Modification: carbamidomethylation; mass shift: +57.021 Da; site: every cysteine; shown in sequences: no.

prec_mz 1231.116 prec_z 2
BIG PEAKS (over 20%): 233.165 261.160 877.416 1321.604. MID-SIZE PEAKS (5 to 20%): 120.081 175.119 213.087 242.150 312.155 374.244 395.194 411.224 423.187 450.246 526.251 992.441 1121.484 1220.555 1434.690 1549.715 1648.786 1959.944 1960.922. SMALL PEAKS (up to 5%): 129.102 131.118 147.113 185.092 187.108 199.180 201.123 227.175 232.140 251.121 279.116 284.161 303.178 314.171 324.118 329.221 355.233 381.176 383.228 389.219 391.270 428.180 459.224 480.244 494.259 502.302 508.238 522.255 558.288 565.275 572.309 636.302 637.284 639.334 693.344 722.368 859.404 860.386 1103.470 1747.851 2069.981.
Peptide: FIIQPDVVDITVEDPSQDFQR (almost certain)
PTMs: none | Chemical formula: C110H169N27O37 | Bond coverage: 16 of 20 | Peptide ends: one end was not made by the enzyme
Annotation: 120.081 is immonium F; 175.119 is y(1); 185.092 is int PS; 199.180 is int II-CO; 201.123 is int TV; 213.087 is int PD; 227.175 is int II; 233.165 is a(2); 242.150 is int IQ; 261.160 is b(2); 303.178 is y(2); 312.155 is int PDV; 314.171 is int DVV; 355.233 is int IIQ; 374.244 is b(3); 411.224 is int PDVV; 428.180 is int DPSQ; 450.246 is y(3); 502.302 is b(4); 526.251 is int PDVVD; 565.275 is y(4); 639.334 is int PDVVDI; 859.404 is y(7)-H2O; 860.386 is y(7)-NH3; 877.416 is y(7); 992.441 is y(8); 1103.470 is y(9)-H2O; 1121.484 is y(9); 1220.555 is y(10); 1321.604 is y(11); 1434.690 is y(12); 1549.715 is y(13); 1648.786 is y(14); 1747.851 is y(15); 1959.944 is y(17); 2069.981 is y(18)-H2O

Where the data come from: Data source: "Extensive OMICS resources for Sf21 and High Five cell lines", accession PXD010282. Species in the dataset: Spodoptera frugiperda and Trichoplusia ni. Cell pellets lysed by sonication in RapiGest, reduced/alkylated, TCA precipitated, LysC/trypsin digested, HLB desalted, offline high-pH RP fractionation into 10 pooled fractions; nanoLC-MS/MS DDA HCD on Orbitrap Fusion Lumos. Sample details: strain: Sf21; material: cells; extract: tryptic peptides, high pH reversed-phase prefractionated; method: MaxQuant Andromeda peak list, HCD FTMS. Peptides were generated by digestion with trypsin. Processing: isotope clusters collapsed and converted to charge 1; other peaks left as measured.